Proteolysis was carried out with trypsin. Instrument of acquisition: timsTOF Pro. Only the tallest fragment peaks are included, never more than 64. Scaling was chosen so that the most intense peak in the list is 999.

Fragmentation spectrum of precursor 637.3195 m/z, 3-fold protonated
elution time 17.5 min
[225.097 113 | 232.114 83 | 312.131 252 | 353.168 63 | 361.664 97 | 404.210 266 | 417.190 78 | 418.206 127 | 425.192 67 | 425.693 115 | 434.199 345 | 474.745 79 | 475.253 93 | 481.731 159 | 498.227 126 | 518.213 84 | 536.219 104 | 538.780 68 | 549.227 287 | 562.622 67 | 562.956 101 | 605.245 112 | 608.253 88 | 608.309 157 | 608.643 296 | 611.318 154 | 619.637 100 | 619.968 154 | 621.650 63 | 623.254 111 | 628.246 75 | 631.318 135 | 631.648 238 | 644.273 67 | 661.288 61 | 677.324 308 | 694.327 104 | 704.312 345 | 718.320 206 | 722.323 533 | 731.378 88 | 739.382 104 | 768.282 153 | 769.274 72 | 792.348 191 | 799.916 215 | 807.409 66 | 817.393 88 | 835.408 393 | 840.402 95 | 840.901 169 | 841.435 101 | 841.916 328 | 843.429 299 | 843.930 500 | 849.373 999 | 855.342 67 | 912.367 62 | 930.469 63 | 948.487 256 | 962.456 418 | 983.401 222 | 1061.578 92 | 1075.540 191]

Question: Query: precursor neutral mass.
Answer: Take the m/z, subtract 1.00728, multiply what remains by 3, and you get 1908.937 Da.

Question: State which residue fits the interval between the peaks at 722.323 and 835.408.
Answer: With a residue mass of 113.084, leucine or isoleucine (L/I) matches the gap of 113.085.

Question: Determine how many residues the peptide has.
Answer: The peptide has 18 residues.

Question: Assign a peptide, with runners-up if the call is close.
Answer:
  SHSHSSVILIGDKDSN[Deamidated]GR, probability 0.85

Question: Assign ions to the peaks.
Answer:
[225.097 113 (b(2)) | 232.114 83 (none) | 312.131 252 (b(3)) | 353.168 63 (none) | 361.664 97 (b(7)++) | 404.210 266 (none) | 417.190 78 (none) | 418.206 127 (b(8)++) | 425.192 67 (y(8)++) | 425.693 115 (none) | 434.199 345 (y(4)) | 474.745 79 (b(9)++) | 475.253 93 (none) | 481.731 159 (y(9)++) | 498.227 126 (none) | 518.213 84 (b(5)-H2O) | 536.219 104 (b(5)) | 538.780 68 (none) | 549.227 287 (y(5)) | 562.622 67 (y(16)+++) | 562.956 101 (y(16)+++ isotope) | 605.245 112 (b(6)-H2O) | 608.253 88 (none) | 608.309 157 (b(12)-H2O++) | 608.643 296 (none) | 611.318 154 (none) | 619.637 100 (none) | 619.968 154 (none) | 621.650 63 (none) | 623.254 111 (b(6)) | 628.246 75 (none) | 631.318 135 (p-H2O+++) | 631.648 238 (p-NH3+++) | 644.273 67 (none) | 661.288 61 (none) | 677.324 308 (y(6)) | 694.327 104 (a(7)) | 704.312 345 (b(7)-H2O) | 718.320 206 (none) | 722.323 533 (b(7)) | 731.378 88 (y(14)++) | 739.382 104 (none) | 768.282 153 (none) | 769.274 72 (none) | 792.348 191 (y(7)) | 799.916 215 (y(15)++) | 807.409 66 (a(8)) | 817.393 88 (b(8)-H2O) | 835.408 393 (b(8)) | 840.402 95 (none) | 840.901 169 (none) | 841.435 101 (none) | 841.916 328 (none) | 843.429 299 (y(16)++) | 843.930 500 (y(16)++ isotope) | 849.373 999 (y(8)) | 855.342 67 (none) | 912.367 62 (none) | 930.469 63 (b(9)-H2O) | 948.487 256 (b(9)) | 962.456 418 (y(9)) | 983.401 222 (none) | 1061.578 92 (b(10)) | 1075.540 191 (y(10))]